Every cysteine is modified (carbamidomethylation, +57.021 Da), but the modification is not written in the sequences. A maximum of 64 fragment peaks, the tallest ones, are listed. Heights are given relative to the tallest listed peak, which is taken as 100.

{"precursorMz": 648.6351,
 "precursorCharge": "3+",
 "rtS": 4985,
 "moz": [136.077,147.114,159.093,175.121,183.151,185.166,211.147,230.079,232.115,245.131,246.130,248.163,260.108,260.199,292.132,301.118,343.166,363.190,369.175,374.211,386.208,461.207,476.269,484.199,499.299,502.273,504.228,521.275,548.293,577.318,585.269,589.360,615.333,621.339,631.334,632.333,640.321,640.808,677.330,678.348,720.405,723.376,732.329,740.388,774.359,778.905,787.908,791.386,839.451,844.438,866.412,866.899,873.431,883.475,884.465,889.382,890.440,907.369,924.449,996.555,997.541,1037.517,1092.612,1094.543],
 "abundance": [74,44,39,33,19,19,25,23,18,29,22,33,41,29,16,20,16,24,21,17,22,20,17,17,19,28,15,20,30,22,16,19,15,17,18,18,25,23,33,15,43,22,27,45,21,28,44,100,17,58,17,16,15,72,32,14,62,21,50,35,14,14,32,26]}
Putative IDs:
  EAWDYGQGFVNEEMIR 0.99
Molecular formula: C86H122N22O28S | Theoretical neutral mass: 1942.8520 Da | Precursor error: +16.2 ppm | Bonds covered: 8 of 15 | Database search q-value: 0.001 | Observed mass: 1942.883 Da | Specificity: one end was not made by the enzyme | Order taken from the database: E1-Y5, G6-Q7, E13-I15
What each peak is:
175.12: y1
548.29: y4
677.33: y5
791.39: y6
890.44: y7
1037.52: y8
1094.54: y9
640.32: y11++
907.37: b8
774.36: y6-NH3
873.43: y7-NH3
343.17: internal VNE
136.08: imm(Y)
159.09: imm(W)

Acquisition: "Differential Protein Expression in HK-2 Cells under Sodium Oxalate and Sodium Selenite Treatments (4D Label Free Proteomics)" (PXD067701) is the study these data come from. Source organism: Homo sapiens. Sample details: strain: HK-2; material: cells; treatment: sodium oxalate. The protease here was trypsin. MS instrument: Q Exactive | fragmentation: HCD.